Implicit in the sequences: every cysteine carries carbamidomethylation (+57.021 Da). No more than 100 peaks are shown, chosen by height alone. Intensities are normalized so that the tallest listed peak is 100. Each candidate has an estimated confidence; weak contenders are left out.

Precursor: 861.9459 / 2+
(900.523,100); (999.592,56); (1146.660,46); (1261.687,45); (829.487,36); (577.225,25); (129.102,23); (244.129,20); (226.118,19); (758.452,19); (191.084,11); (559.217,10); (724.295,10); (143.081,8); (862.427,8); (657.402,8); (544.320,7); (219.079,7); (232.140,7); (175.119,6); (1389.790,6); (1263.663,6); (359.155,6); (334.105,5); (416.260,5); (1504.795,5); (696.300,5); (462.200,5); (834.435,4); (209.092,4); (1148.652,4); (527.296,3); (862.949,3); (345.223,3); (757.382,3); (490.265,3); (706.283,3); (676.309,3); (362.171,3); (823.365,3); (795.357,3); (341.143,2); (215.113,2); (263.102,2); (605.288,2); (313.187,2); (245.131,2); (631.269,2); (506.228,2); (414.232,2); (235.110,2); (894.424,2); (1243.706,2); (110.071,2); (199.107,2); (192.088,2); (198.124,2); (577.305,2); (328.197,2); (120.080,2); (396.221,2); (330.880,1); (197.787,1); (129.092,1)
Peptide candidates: {"SMDKDFVAATIQAIGR": "high, 99%"}
PTMs: none
Monoisotopic mass: 1721.8771 Da
Mass error: +0.1 ppm
Explained intensity: 82%
Observed mass: 1721.877 Da
Assigned peaks:
- imm(F), 120.080
- int(AA), 143.081
- y1+, 175.119
- a2+, 191.084
- a2+ isotope, 192.088
- y2-NH3+, 215.113
- b2+, 219.079
- y2+, 232.140
- int(DK), 244.129
- int(DK) isotope, 245.131
- int(DF), 263.102
- int(IQA), 313.187
- y3-NH3+, 328.197
- b3+, 334.105
- y3+, 345.223
- int(DKD), 359.155
- int(DFV), 362.171
- int(ATIQ), 414.232
- y4+, 416.260
- b4+, 462.200
- int(KDFV), 490.265
- y5-NH3+, 527.296
- y5+, 544.320
- b5-H2O+, 559.217
- b5+, 577.225
- y6+, 657.402
- a6+, 696.300
- b6-H2O+, 706.283
- b6+, 724.295
- y7+, 758.452
- b7+, 823.365
- y8+, 829.487
- y9+, 900.523
- y10+, 999.592
- y11+, 1146.660
- y12+, 1261.687
- y13+, 1389.790
- y14+, 1504.795

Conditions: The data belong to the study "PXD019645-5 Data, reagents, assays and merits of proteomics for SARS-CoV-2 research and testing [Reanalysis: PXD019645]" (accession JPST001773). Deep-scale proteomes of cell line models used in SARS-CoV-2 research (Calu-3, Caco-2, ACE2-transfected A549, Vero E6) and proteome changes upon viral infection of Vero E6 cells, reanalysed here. Peptides were generated by digestion with trypsin. Measurements were performed with Orbitrap Fusion Lumos as the instrument.